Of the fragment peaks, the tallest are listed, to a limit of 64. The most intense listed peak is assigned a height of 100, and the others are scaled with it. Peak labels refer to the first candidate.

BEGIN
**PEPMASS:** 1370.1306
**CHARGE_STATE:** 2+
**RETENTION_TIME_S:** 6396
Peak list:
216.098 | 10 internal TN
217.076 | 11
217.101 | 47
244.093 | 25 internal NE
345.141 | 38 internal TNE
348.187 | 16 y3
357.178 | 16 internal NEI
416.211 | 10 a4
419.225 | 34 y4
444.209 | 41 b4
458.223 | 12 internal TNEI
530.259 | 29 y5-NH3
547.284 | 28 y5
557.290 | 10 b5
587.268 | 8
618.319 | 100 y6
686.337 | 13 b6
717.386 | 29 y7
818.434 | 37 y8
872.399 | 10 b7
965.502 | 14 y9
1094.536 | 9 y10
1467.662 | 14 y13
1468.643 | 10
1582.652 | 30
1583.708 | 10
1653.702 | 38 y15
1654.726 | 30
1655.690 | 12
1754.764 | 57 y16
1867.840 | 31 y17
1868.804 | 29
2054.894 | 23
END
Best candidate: VTNEIEWLTADEEDEFTVAQANSK
Assignment confidence: almost certain, 99%
PTMs: none
Formula: C118H179N29O46
Monoisotopic mass: 2738.2559 Da
From protein: DNA-directed RNA polymerase subunit beta (rpoB, Q8DS46)
Location: 561-584
Order taken from the database: V1-E4, A10-D11, E12-D14, N22-K24

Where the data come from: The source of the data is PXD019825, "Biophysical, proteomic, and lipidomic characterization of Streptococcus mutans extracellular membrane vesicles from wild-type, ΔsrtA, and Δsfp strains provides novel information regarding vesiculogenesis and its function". Sample origin: Streptococcus mutans serotype C. Recorded for this sample: material: cytoplasmic membrane; medium: Terleckyj defined medium; genotype: srtA deletion. The protease used was trypsin. The measurements were made on Q Exactive HF.